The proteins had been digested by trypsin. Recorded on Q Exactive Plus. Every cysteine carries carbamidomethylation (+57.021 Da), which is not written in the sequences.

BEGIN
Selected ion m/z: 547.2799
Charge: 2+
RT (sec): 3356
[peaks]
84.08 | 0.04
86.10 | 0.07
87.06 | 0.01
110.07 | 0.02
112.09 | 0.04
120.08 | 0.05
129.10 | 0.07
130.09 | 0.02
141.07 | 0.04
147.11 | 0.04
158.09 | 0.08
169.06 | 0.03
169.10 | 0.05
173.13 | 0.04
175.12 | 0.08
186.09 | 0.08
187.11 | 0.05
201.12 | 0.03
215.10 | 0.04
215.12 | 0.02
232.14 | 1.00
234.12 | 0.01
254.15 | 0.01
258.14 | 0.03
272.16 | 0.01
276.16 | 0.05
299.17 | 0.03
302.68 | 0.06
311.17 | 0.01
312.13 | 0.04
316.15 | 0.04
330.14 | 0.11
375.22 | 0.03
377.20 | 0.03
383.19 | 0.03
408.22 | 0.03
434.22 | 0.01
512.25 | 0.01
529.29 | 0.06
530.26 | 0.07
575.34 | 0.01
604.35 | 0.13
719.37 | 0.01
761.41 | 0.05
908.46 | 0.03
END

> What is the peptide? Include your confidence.
ANFGETVVEK, confident

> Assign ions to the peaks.
84.08	K-17 immonium
87.06	N immonium
120.08	F immonium
129.10	y1-18
130.09	y1-17
147.11	y1
158.09	a2
169.06	b2-17
186.09	b2
258.14	y2-18
276.16	y2
375.22	y3
575.34	y5
761.41	y7
908.46	y8

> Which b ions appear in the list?
b2.

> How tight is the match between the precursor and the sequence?
With a calculated m/z of 547.2798, the error comes to +0.1 ppm.